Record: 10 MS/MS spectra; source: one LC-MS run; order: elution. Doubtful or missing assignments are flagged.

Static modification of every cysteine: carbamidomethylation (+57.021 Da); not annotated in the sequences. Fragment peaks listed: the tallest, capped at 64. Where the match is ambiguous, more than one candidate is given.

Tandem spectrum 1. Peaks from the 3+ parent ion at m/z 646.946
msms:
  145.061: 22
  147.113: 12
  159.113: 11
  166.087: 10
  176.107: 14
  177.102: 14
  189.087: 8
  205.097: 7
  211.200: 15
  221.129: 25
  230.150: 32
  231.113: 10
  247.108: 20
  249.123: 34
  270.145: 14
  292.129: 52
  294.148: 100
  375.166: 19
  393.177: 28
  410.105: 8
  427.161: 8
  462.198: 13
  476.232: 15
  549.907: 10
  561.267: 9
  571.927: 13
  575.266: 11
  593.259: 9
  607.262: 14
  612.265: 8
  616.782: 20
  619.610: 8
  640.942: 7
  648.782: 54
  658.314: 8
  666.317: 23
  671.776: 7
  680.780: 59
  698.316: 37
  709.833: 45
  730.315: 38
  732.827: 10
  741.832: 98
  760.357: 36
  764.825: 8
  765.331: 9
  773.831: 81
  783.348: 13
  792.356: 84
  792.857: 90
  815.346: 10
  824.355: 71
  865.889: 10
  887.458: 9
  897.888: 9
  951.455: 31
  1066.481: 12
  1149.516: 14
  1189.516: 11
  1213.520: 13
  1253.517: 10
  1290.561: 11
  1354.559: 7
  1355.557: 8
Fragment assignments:
y1: 147.113
y2: 294.148
y8: 951.455
y8++: 476.232
y9: 1066.481
y11++: 680.780
y12++: 730.315
y13++: 773.831
y14++: 824.355
y14+++: 549.907
y15++: 897.888
b2: 145.061
b3: 292.129
b4: 393.177
y2-CH4SO: 230.150
y8-CH4SO: 887.458
y11-CH4SO++: 648.782
y11-H2O++: 671.776
y12-CH4SO++: 698.316
y13-CH4SO++: 741.832
y13-H2O++: 764.825
y14-CH4SO++: 792.356
y14-H2O++: 815.346
y15-CH4SO++: 865.889
b4-H2O: 375.166
b5-H2O: 462.198
b6-H2O: 561.267
prec-H2O+++: 640.942
internal GF-CO: 177.102
internal TS: 189.087
internal GF: 205.097
internal FT-CO: 221.129
internal FT-H2O: 231.113
internal FT: 249.123
internal MM[Dioxidation]D: 410.105
y13-H2O++ iso1: 765.331
y14-CH4SO++ iso1: 792.857
Likeliest peptide: SGFTSVMM[Dioxidation]DGSLREDM[Oxidation]K
Conf.: moderate, 65%
Next best: SGFTSVM[Dioxidation]MDGSLREDM[Oxidation]K - very weak, 25%
These differ only in where the modification sits.
Measured neutral mass: 1937.816 Da

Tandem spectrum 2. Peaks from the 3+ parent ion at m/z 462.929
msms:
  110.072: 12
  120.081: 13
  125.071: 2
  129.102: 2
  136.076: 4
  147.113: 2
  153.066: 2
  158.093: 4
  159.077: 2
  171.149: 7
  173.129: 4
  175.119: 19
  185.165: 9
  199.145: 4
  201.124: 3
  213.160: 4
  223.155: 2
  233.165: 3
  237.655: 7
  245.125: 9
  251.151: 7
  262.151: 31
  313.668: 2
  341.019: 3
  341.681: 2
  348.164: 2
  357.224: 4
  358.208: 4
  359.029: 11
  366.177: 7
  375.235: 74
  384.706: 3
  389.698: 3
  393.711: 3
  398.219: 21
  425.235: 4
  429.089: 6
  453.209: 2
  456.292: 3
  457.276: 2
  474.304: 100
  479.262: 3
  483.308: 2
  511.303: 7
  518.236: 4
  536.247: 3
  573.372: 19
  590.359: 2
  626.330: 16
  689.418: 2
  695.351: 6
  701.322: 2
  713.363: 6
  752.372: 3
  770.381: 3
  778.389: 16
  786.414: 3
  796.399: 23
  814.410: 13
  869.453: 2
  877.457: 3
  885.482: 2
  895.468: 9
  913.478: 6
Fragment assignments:
y1: 175.119
y2: 262.151
y3: 375.235
y4: 474.304
y4++: 237.655
y5: 573.372
b3: 398.219
b4: 511.303
b5: 626.330
b5++: 313.668
b6: 713.363
b7: 814.410
b8: 913.478
y1-NH3: 158.093
y2-NH3: 245.125
y3-H2O: 357.224
y3-NH3: 358.208
y4-H2O: 456.292
y4-NH3: 457.276
b6-H2O: 695.351
b7-H2O: 796.399
b8-H2O: 895.468
a2: 233.165
a4: 483.308
a7: 786.414
a8: 885.482
internal VV-CO: 171.149
internal TV-CO: 173.129
internal VL-CO: 185.165
internal VV: 199.145
internal TV: 201.124
internal VL: 213.160
internal LH-CO: 223.155
internal LH: 251.151
internal HLD: 366.177
internal HLDS: 453.209
internal LHLD: 479.262
imm(H): 110.072
imm(F): 120.081
Likeliest peptide: FLHLDSTVVLSR
Conf.: very strong, 99%
Intensity explained: 84%
Measured neutral mass: 1385.765 Da
Residues whose order the peaks leave open: F1-H3

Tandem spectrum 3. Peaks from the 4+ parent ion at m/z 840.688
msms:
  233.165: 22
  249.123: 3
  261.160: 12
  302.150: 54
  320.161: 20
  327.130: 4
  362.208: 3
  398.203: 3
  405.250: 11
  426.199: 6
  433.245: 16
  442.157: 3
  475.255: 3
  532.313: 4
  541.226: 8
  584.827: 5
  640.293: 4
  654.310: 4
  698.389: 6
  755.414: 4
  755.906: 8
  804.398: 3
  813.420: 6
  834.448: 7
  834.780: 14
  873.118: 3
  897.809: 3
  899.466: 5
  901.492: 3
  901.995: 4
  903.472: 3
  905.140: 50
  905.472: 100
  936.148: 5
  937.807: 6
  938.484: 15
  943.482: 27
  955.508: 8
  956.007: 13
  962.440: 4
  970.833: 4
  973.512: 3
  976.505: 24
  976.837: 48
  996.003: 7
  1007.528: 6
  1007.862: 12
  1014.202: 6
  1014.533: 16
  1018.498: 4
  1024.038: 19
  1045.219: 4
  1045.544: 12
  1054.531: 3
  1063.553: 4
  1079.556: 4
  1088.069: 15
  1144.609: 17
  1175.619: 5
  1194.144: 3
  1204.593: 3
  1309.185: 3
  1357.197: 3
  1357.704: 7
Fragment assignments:
y10++: 584.827
y12++: 698.389
y13++: 755.906
y17++: 955.508
y18++: 1024.038
y19++: 1088.069
y20++: 1144.609
y21++: 1194.144
y22+++: 834.448
y24++: 1357.197
y24+++: 905.140
y25+++: 943.482
y26+++: 976.505
y27+++: 1014.202
b3: 320.161
b4: 433.245
b5: 532.313
y19-NH3++: 1079.556
b3-H2O: 302.150
b10-H2O: 1054.531
a4: 405.250
internal FI-CO: 233.165
internal TF: 249.123
internal FI: 261.160
internal PDN: 327.130
internal TFI: 362.208
internal PDNV: 426.199
internal DPDN: 442.157
internal FIVD: 475.255
y22+++ iso1: 834.780
y24+++ iso1: 905.472
y17++ iso1: 956.007
y26+++ iso1: 976.837
y27+++ iso1: 1014.533
y24++ iso1: 1357.704
Likeliest peptide: ATFIVDPDNVIQHVSVNN[Deamidated]LNVGRNPEEVLR
Conf.: very weak, 35%
Next best: ATFIVDPDNVIQHVSVN[Deamidated]NLNVGRNPEEVLR - very weak, 35%; anything else - very weak, 30%
These differ only in where the modification sits.
Measured neutral mass: 3358.723 Da

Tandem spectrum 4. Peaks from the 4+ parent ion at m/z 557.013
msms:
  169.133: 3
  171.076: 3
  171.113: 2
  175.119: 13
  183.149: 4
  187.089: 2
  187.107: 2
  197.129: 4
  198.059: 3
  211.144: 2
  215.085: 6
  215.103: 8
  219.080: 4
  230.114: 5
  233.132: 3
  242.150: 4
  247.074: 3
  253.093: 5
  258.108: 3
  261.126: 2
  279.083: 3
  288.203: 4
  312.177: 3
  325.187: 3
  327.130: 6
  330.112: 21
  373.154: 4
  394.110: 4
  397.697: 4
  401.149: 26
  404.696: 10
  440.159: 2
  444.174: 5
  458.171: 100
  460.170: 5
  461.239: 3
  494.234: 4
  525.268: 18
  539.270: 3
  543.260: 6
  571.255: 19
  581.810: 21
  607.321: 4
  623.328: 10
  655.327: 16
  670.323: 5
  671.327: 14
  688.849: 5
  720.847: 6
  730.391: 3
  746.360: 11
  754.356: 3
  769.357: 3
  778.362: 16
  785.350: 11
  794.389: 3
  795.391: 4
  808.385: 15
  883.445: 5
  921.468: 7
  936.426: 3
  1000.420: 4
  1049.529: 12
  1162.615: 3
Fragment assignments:
y1: 175.119
y2: 312.177
y5: 671.327
y6: 808.385
y6++: 404.696
y7: 921.468
y7++: 461.239
y9: 1049.529
y9++: 525.268
y10: 1162.615
y10++: 581.810
y11++: 655.327
y12++: 720.847
y13++: 778.362
b2: 215.085
b3: 330.112
b4: 401.149
b5: 458.171
b6: 571.255
b7: 670.323
b8: 785.350
y4-NH3: 539.270
y11-CH4SO++: 623.328
y12-CH4SO++: 688.849
y13-CH4SO++: 746.360
y13-H2O++: 769.357
b5-H2O: 440.159
a2: 187.089
a4: 373.154
a6: 543.260
internal GL: 171.113
internal VD-CO: 187.107
internal VD: 215.103
internal DM-CO: 219.080
internal M[Oxidation]L-CO: 233.132
internal AGL: 242.150
internal DM: 247.074
internal HD: 253.093
internal M[Oxidation]L: 261.126
internal MM[Oxidation]: 279.083
internal DMM[Oxidation]: 394.110
Likeliest peptide: [Delta:H(2)C(2)]-MGDAGLVDMM[Oxidation]LGALHDPFHR
Conf.: strong, 85%
Next best: anything else - very weak, 15%
Intensity explained: 84%
Measured neutral mass: 2224.023 Da
Residues whose order the peaks leave open: M1-G2, G12-A13, D16-F18

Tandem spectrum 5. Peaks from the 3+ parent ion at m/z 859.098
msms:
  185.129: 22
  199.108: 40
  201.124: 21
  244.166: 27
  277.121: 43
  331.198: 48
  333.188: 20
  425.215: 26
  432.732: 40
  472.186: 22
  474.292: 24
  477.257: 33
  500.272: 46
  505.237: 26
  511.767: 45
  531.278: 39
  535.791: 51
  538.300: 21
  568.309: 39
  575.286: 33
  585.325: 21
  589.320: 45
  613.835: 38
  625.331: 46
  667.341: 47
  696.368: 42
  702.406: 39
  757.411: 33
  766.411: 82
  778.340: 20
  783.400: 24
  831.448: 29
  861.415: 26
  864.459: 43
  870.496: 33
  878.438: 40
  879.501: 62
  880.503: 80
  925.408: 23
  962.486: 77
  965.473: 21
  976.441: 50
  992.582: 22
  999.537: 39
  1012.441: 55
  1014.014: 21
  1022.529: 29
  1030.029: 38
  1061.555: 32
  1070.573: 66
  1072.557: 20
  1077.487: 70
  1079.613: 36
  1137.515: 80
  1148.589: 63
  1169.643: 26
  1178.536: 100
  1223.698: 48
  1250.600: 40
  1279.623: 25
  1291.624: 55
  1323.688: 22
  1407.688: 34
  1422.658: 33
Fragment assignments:
y2: 244.166
y3: 331.198
y5: 531.278
y8: 861.415
y9: 976.441
y10: 1077.487
y11: 1178.536
y12: 1291.624
y13: 1422.658
b2: 199.108
b6: 625.331
b7: 696.368
b8: 783.400
b9-H2O: 864.459
b11-H2O: 1022.529
Likeliest peptide: [Delta:H(2)C(2)]-TALQNAASVASLMLTTDCAVAESPK
Conf.: weak, 40%
Next best: anything else - weak, 60%
Measured neutral mass: 2574.272 Da

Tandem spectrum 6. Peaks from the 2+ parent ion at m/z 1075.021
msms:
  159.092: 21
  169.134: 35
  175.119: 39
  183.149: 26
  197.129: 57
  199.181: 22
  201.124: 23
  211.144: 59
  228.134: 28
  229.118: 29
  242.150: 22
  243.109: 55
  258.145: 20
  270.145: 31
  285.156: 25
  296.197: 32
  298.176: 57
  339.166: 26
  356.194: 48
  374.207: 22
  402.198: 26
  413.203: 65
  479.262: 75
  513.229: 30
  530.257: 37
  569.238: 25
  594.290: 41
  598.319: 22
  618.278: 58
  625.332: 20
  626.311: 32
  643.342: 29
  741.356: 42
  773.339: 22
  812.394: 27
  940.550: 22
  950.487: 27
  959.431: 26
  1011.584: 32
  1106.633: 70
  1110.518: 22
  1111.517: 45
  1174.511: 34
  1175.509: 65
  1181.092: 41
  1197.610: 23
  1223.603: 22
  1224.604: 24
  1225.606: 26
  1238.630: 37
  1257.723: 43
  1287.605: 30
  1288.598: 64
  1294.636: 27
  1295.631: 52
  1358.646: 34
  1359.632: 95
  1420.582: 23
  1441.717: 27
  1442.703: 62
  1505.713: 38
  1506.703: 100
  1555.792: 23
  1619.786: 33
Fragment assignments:
y4: 479.262
y5: 594.290
y6: 741.356
y7: 812.394
y8: 959.431
y10: 1175.509
y11: 1288.598
y12: 1359.632
y13: 1506.703
y14: 1619.786
b4: 402.198
b5: 530.257
b6: 643.342
y2-NH3: 258.145
y12-CH4SO: 1295.631
y13-CH4SO: 1442.703
y14-CH4SO: 1555.792
b3-H2O: 270.145
b5-NH3: 513.229
b6-H2O: 625.332
b6-NH3: 626.311
a4: 374.207
internal LNQ: 356.194
Likeliest peptide: SSLNQLFALTN[Deamidated]M[Oxidation]AFDGFQK
Conf.: very strong, 98%
Intensity explained: 42%
Measured neutral mass: 2148.027 Da
Residues whose order the peaks leave open: S1-N4, T10-N11, G16-K19

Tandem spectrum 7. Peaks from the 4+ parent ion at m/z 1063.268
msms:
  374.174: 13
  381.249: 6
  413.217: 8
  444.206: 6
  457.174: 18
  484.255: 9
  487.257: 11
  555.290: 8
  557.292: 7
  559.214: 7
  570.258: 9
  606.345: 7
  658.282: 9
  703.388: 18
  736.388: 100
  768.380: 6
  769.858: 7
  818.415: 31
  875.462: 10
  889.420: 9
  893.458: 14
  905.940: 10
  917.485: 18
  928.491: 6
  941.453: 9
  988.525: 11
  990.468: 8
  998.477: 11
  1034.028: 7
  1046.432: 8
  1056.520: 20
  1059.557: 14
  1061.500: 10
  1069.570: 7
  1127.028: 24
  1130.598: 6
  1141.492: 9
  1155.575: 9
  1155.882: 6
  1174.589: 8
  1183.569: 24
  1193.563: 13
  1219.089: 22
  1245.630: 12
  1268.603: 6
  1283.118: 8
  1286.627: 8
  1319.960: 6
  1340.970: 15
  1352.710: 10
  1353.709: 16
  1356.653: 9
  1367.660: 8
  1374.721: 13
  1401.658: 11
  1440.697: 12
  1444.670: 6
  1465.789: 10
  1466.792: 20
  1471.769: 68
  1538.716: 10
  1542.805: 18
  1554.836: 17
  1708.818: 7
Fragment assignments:
y6: 606.345
y9: 893.458
y10: 1056.520
y12: 1286.627
y13: 1401.658
y14: 1538.716
y14++: 769.858
y16: 1708.818
y18++: 998.477
y21++: 1127.028
y22++: 1183.569
y23++: 1219.089
y24++: 1283.118
y25++: 1356.653
y27++: 1440.697
y37+++: 1340.970
b5: 557.292
b12: 1367.660
b14++: 768.380
b16++: 905.940
b17++: 941.453
internal LSDQ: 444.206
Likeliest peptide: LLSDQLNAIM[Oxidation]HDPAFQALEGAWTGLHDMVYGTETGTSLK isolated at M+3
Conf.: strong, 90%
Intensity explained: 30%
Measured neutral mass: 4249.043 Da (M+3 peak)
Residues whose order the peaks leave open: S3-Q5, L6-D12, P13-A14, E19-A21, W22-T23, G24-L25, M28-V29, G31-E33, T34-K39

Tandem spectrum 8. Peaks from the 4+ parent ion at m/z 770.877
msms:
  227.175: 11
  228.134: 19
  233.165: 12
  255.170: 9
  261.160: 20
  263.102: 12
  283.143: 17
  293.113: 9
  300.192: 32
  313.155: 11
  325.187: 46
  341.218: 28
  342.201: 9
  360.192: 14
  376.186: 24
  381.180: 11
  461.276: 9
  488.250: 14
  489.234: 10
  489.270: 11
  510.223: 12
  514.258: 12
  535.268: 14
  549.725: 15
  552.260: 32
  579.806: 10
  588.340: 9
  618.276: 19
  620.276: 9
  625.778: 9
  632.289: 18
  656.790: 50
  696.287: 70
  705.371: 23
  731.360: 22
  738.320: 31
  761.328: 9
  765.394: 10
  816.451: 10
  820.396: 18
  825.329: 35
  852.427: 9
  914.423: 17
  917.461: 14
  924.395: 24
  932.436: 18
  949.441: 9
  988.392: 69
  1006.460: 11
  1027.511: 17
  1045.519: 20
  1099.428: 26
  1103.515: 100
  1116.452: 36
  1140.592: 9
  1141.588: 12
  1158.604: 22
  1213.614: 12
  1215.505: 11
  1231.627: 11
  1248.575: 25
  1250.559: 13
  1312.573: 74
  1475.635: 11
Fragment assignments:
y3: 381.180
y4: 510.223
y6: 696.287
y7: 825.329
y8: 988.392
y9: 1116.452
y11: 1312.573
y11++: 656.790
y12: 1475.635
y12++: 738.320
b3: 300.192
b8: 917.461
b11: 1231.627
y6-CH4SO: 632.289
y7-CH4SO: 761.328
y8-CH4SO: 924.395
y9-NH3: 1099.428
y9-H2O++: 549.725
y11-CH4SO: 1248.575
b11-H2O: 1213.614
internal PVQ: 325.187
internal PVY: 360.192
internal SLLF: 461.276
internal YPVQ: 488.250
internal PVYE: 489.234
internal PVYEE: 618.276
internal PVYEEL: 731.360
Likeliest peptide: SVLPVYEELNSLLFYPVQYEGEEM[Oxidation]SK isolated at M+1
Conf.: strong, 90%
Intensity explained: 54%
Measured neutral mass: 3079.479 Da (M+1 peak)
Residues whose order the peaks leave open: S1-L3, P4-E8, L9-S11, L12-F14, P16-V17, G21-E22, M24-K26

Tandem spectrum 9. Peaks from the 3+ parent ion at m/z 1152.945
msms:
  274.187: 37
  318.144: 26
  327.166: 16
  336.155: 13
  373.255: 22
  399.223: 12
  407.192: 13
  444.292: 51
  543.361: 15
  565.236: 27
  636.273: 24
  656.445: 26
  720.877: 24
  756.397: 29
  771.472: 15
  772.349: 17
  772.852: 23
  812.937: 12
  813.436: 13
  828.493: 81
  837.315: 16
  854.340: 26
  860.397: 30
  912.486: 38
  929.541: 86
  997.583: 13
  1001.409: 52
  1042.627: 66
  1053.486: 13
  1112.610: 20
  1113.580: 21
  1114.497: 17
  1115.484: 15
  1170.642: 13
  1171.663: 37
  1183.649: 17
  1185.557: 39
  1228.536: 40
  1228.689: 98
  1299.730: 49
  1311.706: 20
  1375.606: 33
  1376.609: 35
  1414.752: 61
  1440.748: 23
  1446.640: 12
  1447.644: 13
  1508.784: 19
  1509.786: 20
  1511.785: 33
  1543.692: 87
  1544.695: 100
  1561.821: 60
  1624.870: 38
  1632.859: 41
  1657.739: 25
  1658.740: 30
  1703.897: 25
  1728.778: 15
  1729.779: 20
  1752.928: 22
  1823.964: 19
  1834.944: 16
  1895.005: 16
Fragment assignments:
y2: 274.187
y3: 373.255
y4: 444.292
y5: 543.361
y6: 656.445
y7: 771.472
y8: 828.493
y9: 929.541
y10: 1042.627
y11: 1171.663
y12: 1228.689
y13: 1299.730
y14: 1414.752
y15: 1561.821
y16: 1632.859
y17: 1703.897
b4: 399.223
b9: 997.583
b10: 1112.610
b11: 1183.649
b12: 1311.706
b13: 1440.748
b13++: 720.877
b14: 1511.785
b14++: 756.397
b15: 1624.870
b15++: 812.937
b16: 1752.928
b17: 1823.964
b17++: 912.486
b18: 1895.005
b15++ iso1: 813.436
Likeliest peptide: VVEAPVRVFDAQEALQAAFDAGELTGDLVAVVR isolated at M+1
Conf.: very strong, 99%
Intensity explained: 56%
Measured neutral mass: 3455.813 Da (M+1 peak)
Residues whose order the peaks leave open: V1-A4, P5-F9, V32-R33

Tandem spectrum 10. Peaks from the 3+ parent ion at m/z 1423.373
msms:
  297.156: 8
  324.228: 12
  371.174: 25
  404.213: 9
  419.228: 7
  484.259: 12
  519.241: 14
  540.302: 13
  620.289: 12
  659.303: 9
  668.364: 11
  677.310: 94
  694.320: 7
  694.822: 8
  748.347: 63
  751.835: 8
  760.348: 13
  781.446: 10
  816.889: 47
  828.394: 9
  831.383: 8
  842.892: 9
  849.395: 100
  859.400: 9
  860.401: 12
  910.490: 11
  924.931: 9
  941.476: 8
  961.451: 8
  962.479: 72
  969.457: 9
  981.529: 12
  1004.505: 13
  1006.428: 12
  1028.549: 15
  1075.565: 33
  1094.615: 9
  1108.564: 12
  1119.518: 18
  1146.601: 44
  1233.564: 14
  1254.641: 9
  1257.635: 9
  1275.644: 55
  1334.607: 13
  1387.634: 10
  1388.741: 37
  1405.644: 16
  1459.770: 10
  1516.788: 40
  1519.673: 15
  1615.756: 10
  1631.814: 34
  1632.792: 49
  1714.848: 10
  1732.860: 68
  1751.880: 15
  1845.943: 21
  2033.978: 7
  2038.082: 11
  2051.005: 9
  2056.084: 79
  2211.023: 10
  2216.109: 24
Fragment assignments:
y3: 404.213
y4: 519.241
y5: 620.289
y6: 677.310
y7: 748.347
y8: 849.395
y9: 962.479
y10: 1075.565
y11: 1146.601
y12: 1275.644
y14: 1459.770
y15: 1516.788
y16: 1631.814
y17: 1732.860
y18: 1845.943
y20: 2056.084
y20++: 1028.549
y21: 2216.109
y21++: 1108.564
b8: 859.400
b9: 1006.428
b10: 1119.518
b11: 1233.564
b12: 1334.607
b13: 1405.644
b19: 2051.005
b20: 2211.023
y6-H2O: 659.303
y8-H2O: 831.383
y12-H2O: 1257.635
y17-H2O: 1714.848
y20-H2O: 2038.082
b13-H2O: 1387.634
b15-NH3: 1615.756
b19-NH3: 2033.978
internal PLL: 324.228
internal LCP: 371.174
internal LSFA: 419.228
internal LCPL: 484.259
internal PLLTD: 540.302
b8 iso1: 860.401
Likeliest peptide: LVATACNEM[Oxidation]LNTANLSFALCPLLTDGAIEALLTAGTDEQK isolated at M+2
Conf.: very strong, 99%
Intensity explained: 76%
Measured neutral mass: 4267.097 Da (M+2 peak)
Residues whose order the peaks leave open: L1-E8, N14-L19, P21-L22, A27-I28, E38-K40

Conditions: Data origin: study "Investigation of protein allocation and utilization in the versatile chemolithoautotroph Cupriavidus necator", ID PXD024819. The sample was obtained from Cupriavidus necator H16. Sample details: strain: H16 (DSM 428); genome: GCA_000009285.2; material: whole cells; setting: chemostat steady state; medium: minimal medium, ammonium limitation (fructose carbon source); dilution rate: 0.25 per hour. Digestion enzyme: trypsin. Instrument: Q Exactive HF, HCD.